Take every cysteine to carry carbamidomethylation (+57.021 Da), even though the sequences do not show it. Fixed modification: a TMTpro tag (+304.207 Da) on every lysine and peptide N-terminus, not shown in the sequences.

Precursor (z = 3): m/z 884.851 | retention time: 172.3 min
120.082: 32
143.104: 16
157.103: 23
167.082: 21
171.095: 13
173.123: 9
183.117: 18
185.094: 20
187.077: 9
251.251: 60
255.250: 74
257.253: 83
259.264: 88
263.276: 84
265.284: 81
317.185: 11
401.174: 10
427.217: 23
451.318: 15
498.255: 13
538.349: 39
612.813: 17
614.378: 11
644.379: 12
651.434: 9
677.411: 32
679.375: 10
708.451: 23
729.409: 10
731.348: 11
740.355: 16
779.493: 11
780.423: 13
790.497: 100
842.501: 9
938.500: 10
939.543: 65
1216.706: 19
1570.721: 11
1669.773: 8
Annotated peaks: 451.32 y1 +K; 614.38 y2 +Y; 729.41 y3 +D; 939.54 y5 +PL; 677.41 b4; 790.50 b5 +I; 1216.71 b9; 427.22 internal PSLE; 498.26 internal PSLEA
Hits:
1. STIAIPSLEAIAELPLDYK (fairly high, 90%)
Mods: only the fixed ones
Molecular formula: C110[13C]14H204N22[15N]4O36
Calculated mass: 2651.5283 Da
Observed mass: 2651.531 Da
Cleavage: one end was not made by the enzyme
Residues the ladder does not order: S1-A4, P6-E9, A10-L14, P15-L16

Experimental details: The specimen is from Cricetulus griseus. Recorded for this sample: run type: fraction series; strain: CHO-K1 GS; material: cells; extract: tryptic peptides, high pH reversed-phase fraction; fraction: fraction 3. The proteins had been digested by trypsin. Acquisition was done on timsTOF Pro.